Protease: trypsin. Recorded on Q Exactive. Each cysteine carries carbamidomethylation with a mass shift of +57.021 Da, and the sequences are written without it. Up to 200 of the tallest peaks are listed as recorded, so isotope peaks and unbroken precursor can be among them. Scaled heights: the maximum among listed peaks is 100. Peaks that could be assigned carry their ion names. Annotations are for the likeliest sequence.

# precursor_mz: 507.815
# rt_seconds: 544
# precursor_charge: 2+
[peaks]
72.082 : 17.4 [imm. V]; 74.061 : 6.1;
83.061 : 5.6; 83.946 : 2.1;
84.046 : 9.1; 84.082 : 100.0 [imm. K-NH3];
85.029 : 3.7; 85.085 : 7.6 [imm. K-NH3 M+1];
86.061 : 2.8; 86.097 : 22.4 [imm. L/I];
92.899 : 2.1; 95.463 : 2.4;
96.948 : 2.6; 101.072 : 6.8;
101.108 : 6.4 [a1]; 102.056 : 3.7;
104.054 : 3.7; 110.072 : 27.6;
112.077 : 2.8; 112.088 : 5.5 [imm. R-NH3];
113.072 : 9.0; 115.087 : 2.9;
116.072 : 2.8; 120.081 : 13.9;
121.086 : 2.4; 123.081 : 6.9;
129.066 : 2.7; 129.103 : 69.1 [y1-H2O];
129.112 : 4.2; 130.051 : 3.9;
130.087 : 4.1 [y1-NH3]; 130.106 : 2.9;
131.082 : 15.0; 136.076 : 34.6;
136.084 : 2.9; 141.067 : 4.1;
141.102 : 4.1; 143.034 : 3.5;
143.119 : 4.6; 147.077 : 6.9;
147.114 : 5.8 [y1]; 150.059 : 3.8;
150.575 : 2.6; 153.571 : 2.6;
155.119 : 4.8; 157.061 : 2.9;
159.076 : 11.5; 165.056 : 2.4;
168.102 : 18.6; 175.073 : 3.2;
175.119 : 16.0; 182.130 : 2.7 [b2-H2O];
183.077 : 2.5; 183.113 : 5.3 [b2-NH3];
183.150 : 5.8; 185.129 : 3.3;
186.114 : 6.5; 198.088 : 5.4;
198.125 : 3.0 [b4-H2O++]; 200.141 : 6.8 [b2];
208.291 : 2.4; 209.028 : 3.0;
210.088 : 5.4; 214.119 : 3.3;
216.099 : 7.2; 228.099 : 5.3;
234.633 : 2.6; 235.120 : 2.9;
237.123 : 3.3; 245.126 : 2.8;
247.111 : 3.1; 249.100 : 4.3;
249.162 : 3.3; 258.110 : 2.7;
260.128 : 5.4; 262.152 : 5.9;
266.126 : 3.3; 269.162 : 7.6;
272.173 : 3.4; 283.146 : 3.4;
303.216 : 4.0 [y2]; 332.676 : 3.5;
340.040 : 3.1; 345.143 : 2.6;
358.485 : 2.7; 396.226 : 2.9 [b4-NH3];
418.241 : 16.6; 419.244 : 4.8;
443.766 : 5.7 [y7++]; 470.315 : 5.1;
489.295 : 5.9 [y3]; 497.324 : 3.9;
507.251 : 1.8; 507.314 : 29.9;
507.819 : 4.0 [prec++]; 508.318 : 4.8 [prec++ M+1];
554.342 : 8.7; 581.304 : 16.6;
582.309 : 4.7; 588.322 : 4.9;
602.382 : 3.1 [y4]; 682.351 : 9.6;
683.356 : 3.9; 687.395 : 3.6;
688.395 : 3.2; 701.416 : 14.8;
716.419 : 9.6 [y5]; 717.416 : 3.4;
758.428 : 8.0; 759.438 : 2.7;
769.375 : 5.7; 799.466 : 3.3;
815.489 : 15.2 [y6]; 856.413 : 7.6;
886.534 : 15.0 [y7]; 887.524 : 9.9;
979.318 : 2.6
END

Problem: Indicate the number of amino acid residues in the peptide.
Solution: It has 8 residues.

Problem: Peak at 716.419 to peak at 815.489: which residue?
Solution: The gap is 99.070, which matches valine (V), residue mass 99.068.

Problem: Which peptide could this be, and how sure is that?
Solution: {"KAVNLWRK": "99%"}

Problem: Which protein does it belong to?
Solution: Putative Mercuric reductase (NITMOv2_1011, A0A0K2G917), residues 490 to 497.

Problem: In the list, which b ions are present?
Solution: b2.

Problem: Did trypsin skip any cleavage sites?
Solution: 2; cleavage was missed after K1 and R7.

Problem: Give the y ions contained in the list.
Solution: y1, y2, y3, y4, y5, y6 and y7.